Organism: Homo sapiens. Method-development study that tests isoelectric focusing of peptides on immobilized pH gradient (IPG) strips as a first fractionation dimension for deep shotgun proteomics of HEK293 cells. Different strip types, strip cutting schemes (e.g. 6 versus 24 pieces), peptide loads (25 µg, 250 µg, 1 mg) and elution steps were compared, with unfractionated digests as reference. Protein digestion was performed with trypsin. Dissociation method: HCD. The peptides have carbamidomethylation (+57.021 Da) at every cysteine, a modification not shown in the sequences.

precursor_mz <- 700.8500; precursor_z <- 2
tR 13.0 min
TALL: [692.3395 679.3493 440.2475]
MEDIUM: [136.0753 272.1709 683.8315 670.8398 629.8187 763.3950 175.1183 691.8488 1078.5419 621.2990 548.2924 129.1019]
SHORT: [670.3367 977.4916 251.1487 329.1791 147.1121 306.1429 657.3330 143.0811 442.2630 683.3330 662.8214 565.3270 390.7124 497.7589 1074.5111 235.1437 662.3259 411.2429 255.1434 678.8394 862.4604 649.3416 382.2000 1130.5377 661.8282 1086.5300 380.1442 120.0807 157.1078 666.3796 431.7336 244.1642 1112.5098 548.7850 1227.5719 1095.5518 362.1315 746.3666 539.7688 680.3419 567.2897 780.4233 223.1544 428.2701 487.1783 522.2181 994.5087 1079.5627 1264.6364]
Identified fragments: 175.1183: y1 +R, 272.1709: y2 +P, 428.2701: y3 +R, 565.3270: y4 +H, 666.3796: y5 +T, 780.4233: y6 +N, 390.7124: y6²⁺, 440.2475: y7²⁺ +V, 994.5087: y8 +D, 497.7589: y8²⁺, 1095.5518: y9 +T, 548.2924: y9²⁺, 629.8187: y10²⁺ +Y, 143.0811: b1 +(carb)-V, 306.1429: b2 +Y, 522.2181: b4 +TD, 621.2990: b5 +V, 157.1078: y1-H2O, 255.1434: y2-NH3, 411.2429: y3-NH3, 649.3416: y5-NH3, 763.3950: y6-NH3, 382.2000: y6-NH3²⁺, 862.4604: y7-NH3, 431.7336: y7-NH3²⁺, 977.4916: y8-NH3, 1078.5419: y9-NH3, 539.7688: y9-NH3²⁺, 1112.5098: b9-NH3, 691.8488: parent-H2O²⁺, 692.3395: parent-NH3²⁺, 362.1315: int. YTD-H2O, 380.1442: int. YTD, 136.0753: imm Y
Best candidate: (carb)-VYTDVNTHRPR (99%)
Mods: carbamylation on the N-terminus
Monoisotopic mass: 1399.6957 Da
Explained intensity: 62%
Cleavages seen: 10 of 10
Observed mass: 1399.685 Da